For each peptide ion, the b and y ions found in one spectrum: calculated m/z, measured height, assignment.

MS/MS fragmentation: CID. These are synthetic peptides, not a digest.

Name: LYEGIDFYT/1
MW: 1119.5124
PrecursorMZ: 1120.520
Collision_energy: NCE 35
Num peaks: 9
406.20 1 b3
463.22 6 b4
545.22 2 y4
576.30 7 b5
691.33 17 b6
715.33 3 y6
838.40 51 b7
844.37 20 y7
1001.46 100 b8

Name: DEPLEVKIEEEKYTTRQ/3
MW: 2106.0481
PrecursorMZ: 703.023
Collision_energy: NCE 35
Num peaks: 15
245.08 3 b2
398.72 3 y6++
463.24 9 y7++
505.27 12 y4
527.76 3 y8++
648.83 6 y10++
668.34 27 y5
683.32 3 b6
712.87 9 y11++
762.41 27 y12++
826.93 36 y13++
883.47 18 y14++
924.50 6 b8
932.00 100 y15++
1183.56 3 y9

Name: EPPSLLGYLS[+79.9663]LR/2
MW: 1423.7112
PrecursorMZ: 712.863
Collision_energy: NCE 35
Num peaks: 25
227.10 3 b2
288.20 8 y2
324.16 3 b3
394.69 3 y6++
411.19 3 b4
451.23 3 y7++
455.20 24 y3
507.77 6 y8++
524.27 12 b5
551.29 14 y9++
568.29 28 y4
599.82 24 y10++
637.36 9 b6
648.34 20 y11++
694.38 100 b7
731.35 11 y5
788.37 64 y6
857.44 2 b8
901.45 29 y7
970.52 3 b9
1014.54 5 y8
1101.57 4 y9
1198.62 4 y10
1250.61 2 b11
1295.68 1 y11

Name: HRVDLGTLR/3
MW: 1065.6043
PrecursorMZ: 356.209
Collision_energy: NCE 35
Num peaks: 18
147.59 3 b2++
175.12 7 y1
195.13 1 y3++
197.12 2 b3++
254.63 100 b4++
280.18 1 y5++
288.20 8 y2
294.17 3 b2
311.18 8 b5++
339.69 10 b6++
389.25 9 y3
390.21 7 b7++
393.24 5 b3
446.27 25 y4
465.28 11 y8++
508.26 5 b4
559.36 18 y5
621.35 2 b5

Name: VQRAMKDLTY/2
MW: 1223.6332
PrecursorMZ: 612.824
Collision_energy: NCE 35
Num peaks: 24
182.08 4 y1
228.13 3 b2
283.13 26 y2
357.71 11 b6++
384.24 16 b3
385.69 1 y6++
396.21 3 y3
415.22 15 b7++
421.21 1 y7++
455.27 13 b4
471.76 71 b8++
499.26 17 y8++
511.24 1 y4
522.29 100 b9++
563.29 7 y9++
586.31 63 b5
639.33 7 y5
714.41 36 b6
770.38 4 y6
829.43 37 b7
841.41 4 y7
942.52 42 b8
997.51 4 y8
1043.57 8 b9

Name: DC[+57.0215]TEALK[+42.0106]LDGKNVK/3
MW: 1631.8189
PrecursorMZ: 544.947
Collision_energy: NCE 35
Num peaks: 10
276.06 9 b2
377.11 1 b3
387.23 1 y7++
472.28 12 y8++
488.32 1 y4
506.16 4 b4
528.82 5 y9++
564.34 12 y10++
628.86 17 y11++
679.39 100 y12++

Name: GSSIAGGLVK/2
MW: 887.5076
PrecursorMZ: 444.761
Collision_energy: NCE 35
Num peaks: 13
145.06 4 b2
147.11 14 y1
246.18 7 y2
345.18 21 b4
359.27 4 y3
372.73 29 y8++
416.21 54 b5
473.24 96 b6
544.35 100 y6
643.34 4 b8
657.43 18 y7
742.41 25 b9
744.46 29 y8

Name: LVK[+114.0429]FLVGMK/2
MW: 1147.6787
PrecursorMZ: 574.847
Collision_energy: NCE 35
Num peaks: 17
213.16 11 b2
274.17 2 y5++
278.15 3 y2
335.17 33 y3
434.24 22 y4
455.30 40 b3
468.77 100 y7++
518.30 57 y8++
547.33 24 y5
602.37 16 b4
694.40 81 y6
715.45 10 b5
814.52 22 b6
871.54 4 b7
936.53 82 y7
1002.58 15 b8
1035.60 3 y8

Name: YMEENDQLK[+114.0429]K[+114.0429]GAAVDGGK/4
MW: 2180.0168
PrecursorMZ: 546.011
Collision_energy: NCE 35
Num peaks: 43
188.59 1 y4++
204.13 3 y2
238.13 8 y5++
261.16 28 y3
273.65 10 y6++
295.11 1 b2
309.17 7 y7++
337.68 14 y8++
376.18 50 y4
386.88 3 y10+++
424.15 2 b3
424.57 3 y11+++
458.75 46 y9++
467.26 5 y12+++
475.25 69 y5
503.23 100 b10+++
522.24 37 b11+++
553.20 2 b4
569.60 39 b13+++
579.81 11 y10++
586.63 4 y15+++
602.62 22 b14+++
617.33 12 y7
629.64 3 y16+++
633.28 30 b9++
636.36 15 y11++
640.96 6 b15+++
659.97 4 b16+++
667.24 6 b5
673.33 3 y17+++
674.35 59 y8
678.98 15 b17+++
700.39 3 y12++
754.35 46 b10++
782.86 21 b11++
814.92 3 y14++
818.38 28 b12++
853.89 38 b13++
879.44 1 y15++
903.43 2 b14++
910.32 1 b7
916.48 3 y9
1265.55 1 b9

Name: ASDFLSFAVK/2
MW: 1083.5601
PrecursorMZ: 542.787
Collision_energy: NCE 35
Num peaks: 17
159.08 3 b2
246.18 7 y2
274.10 10 b3
317.22 8 y3
421.17 18 b4
464.29 32 y4
507.27 7 y9++
534.26 100 b5
551.32 66 y5
621.29 9 b6
664.40 54 y6
768.36 3 b7
811.47 28 y7
839.39 7 b8
926.50 46 y8
938.46 26 b9
1013.53 3 y9

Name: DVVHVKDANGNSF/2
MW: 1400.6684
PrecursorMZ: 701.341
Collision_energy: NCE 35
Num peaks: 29
215.10 8 b2
253.12 8 y2
314.17 5 b3
367.16 3 y3
424.18 5 y4
426.70 2 y8++
432.73 2 b8++
451.23 48 b4
489.75 3 b9++
518.26 6 b10++
538.23 12 y5
544.76 100 y10++
550.30 86 b5
575.29 38 b11++
594.29 59 y11++
609.26 49 y6
618.80 64 b12++
643.83 20 y12++
678.39 22 b6
724.29 6 y7
793.42 18 b7
852.38 93 y8
864.46 27 b8
951.45 63 y9
978.50 28 b9
1035.52 12 b10
1088.51 43 y10
1149.56 10 b11
1187.58 5 y11

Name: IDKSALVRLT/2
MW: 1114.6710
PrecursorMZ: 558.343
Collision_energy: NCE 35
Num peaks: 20
229.12 3 b2
233.15 1 y2
314.69 1 b6++
357.21 9 b3
389.25 18 y3
442.27 19 b8++
444.25 100 b4
488.32 27 y4
498.81 37 b9++
501.80 28 y9++
515.28 10 b5
601.40 31 y5
628.37 12 b6
672.44 50 y6
727.43 11 b7
759.47 100 y7
883.54 6 b8
887.57 8 y8
996.62 2 b9
1002.59 3 y9

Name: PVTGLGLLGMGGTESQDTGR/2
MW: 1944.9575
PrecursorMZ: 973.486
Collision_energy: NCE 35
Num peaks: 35
298.18 2 b3
333.19 8 y3
355.20 3 b4
448.22 5 y4
468.28 6 b5
525.30 5 b6
576.27 5 y5
638.39 17 b7
663.31 15 y6
739.85 2 y15++
751.47 28 b8
792.35 9 y7
796.39 3 y16++
808.49 13 b9
824.90 3 y17++
875.43 17 y18++
893.40 7 y8
939.53 20 b10
950.42 22 y9
996.55 7 b11
1007.44 65 y10
1053.58 3 b12
1138.48 22 y11
1154.62 3 b13
1195.50 100 y12
1283.67 7 b14
1308.58 38 y13
1370.70 2 b15
1421.67 7 y14
1478.69 24 y15
1498.76 2 b16
1591.77 2 y16
1613.78 4 b17
1648.80 3 y17
1714.83 2 b18